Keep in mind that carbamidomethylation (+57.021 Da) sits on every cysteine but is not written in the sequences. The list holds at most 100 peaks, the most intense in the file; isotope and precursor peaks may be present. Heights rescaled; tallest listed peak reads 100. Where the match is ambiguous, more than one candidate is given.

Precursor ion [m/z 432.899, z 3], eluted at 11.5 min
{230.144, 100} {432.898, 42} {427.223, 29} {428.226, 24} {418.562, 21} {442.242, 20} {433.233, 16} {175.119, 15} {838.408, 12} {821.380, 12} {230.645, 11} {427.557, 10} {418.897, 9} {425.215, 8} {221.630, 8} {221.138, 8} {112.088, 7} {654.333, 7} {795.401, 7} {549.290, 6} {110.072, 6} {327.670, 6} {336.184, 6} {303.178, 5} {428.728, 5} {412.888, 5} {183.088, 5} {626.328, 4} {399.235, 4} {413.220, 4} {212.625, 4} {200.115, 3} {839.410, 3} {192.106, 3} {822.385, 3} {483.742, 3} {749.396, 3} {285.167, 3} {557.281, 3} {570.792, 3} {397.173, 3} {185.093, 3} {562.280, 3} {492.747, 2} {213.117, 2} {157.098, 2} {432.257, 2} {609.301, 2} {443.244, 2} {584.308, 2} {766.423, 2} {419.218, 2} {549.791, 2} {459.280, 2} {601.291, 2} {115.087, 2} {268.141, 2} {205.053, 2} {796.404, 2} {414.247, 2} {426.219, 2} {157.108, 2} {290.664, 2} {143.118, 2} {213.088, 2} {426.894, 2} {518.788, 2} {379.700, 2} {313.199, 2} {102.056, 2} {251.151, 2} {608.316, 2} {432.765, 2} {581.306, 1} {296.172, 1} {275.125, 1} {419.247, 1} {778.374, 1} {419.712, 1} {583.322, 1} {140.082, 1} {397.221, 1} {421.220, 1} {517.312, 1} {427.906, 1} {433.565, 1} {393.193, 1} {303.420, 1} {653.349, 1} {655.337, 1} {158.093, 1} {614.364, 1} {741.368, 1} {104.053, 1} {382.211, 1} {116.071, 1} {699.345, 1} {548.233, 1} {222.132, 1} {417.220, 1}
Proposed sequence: [+43.0058]-RIEPSPDQRR
ID confidence: 85%
Alternatives: something unlisted - 15%
PTMs: carbamylation on the N-terminus
Molecular formula: C52H89N21O18
Calculated mass: 1295.6694 Da
Matched intensity: 69%
Bond coverage: 7 of 9
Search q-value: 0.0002
Protein's organism: Candidatus Nitrospira
Neutral mass: 1295.675 Da
Order taken from the database: P6-D7, Q8-R9
Peak annotations: 102.056 is imm. E, 112.088 is imm. R-17, 157.098 is int PS-28, 157.108 is y1-18, 158.093 is y1-17, 175.119 is y1, 185.093 is int PS, 200.115 is b1, 213.088 is int PD, 221.630 is y3-17^2, 222.132 is y3-17^2 13C, 230.144 is y3^2, 230.645 is y3^2 13C, 285.167 is int QR, 296.172 is b2-17, 313.199 is b2, 327.670 is y5-17^2, 336.184 is y5^2, 379.700 is y6^2, 397.173 is int PSPD, 414.247 is a3, 419.218 is y7-18^2, 425.215 is b3-17, 426.219 is b3-17 13C, 426.894 is precursor-18^3, 427.223 is precursor-17^3, 427.557 is precursor-17^3 13C, 432.898 is precursor^3, 433.233 is precursor^3 13C, 433.565 is precursor^3 13C2, 442.242 is b3, 443.244 is b3 13C, 459.280 is y3, 492.747 is y8^2, 549.290 is y9^2, 549.791 is y9^2 13C, 557.281 is y4-17, 608.316 is b5-18, 609.301 is b5-17, 626.328 is b5, 653.349 is y5-18, 654.333 is y5-17, 655.337 is y5-17 13C, 741.368 is y6-17, 821.380 is b7-17, 822.385 is b7-17 13C, 838.408 is b7, 839.410 is b7 13C

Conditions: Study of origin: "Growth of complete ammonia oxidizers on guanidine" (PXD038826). The sample was sourced from Candidatus Nitrospira inopinata. Protease for the digest: trypsin. The spectra come from Q Exactive HF, and fragmentation was by HCD.